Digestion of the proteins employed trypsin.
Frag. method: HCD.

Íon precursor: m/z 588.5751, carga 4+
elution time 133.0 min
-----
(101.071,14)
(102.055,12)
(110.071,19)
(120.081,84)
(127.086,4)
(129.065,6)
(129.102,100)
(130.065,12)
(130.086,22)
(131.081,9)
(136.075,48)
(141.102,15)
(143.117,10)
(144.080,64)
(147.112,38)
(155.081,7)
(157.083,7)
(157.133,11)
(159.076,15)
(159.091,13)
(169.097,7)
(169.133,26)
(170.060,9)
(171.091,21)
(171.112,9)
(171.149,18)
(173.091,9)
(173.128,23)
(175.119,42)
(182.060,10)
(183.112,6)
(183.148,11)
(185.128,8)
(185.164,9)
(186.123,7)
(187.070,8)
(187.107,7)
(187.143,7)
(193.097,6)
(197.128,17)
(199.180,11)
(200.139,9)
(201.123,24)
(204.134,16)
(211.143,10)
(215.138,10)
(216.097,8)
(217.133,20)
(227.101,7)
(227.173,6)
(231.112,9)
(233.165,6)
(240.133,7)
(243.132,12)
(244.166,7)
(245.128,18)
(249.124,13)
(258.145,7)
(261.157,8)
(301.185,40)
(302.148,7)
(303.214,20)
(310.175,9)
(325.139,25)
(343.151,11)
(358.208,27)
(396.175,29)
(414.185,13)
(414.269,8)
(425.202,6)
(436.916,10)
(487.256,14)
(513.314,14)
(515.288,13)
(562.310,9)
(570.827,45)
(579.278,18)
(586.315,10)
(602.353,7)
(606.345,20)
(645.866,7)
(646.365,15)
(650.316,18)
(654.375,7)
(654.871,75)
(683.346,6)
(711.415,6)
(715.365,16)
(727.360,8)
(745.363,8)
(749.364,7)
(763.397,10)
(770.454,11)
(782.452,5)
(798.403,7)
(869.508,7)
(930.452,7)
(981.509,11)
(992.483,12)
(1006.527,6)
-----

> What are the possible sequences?
PFLELDTNLPAN(deam)RVPAGLEKR (prob. 0.99)

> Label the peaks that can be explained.
102.055 [imm. E], 120.081 [imm. F], 175.119 [y1], 217.133 [a2], 245.128 [b2], 303.214 [y2], 358.208 [b3], 436.916 [y12^3+], 487.256 [b4], 513.314 [y9^2+], 562.310 [y10-17^2+], 570.827 [y10^2+], 602.353 [y5], 606.345 [y11^2+], 645.866 [y12-18^2+], 646.365 [y12-17^2+], 654.871 [y12^2+], 711.415 [y13^2+], 715.365 [b6], 770.454 [y7], 798.403 [b7-18], 930.452 [b8]

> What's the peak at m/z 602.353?
m/z 602.353 is due to y5, that is, the last 5 residues (GLEKR), charge 1+.

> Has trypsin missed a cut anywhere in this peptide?
The sequence shows 2: after R13 and K20.

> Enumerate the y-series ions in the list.
y1, y2, y5, y7, y9, y10, y11, y12 and y13.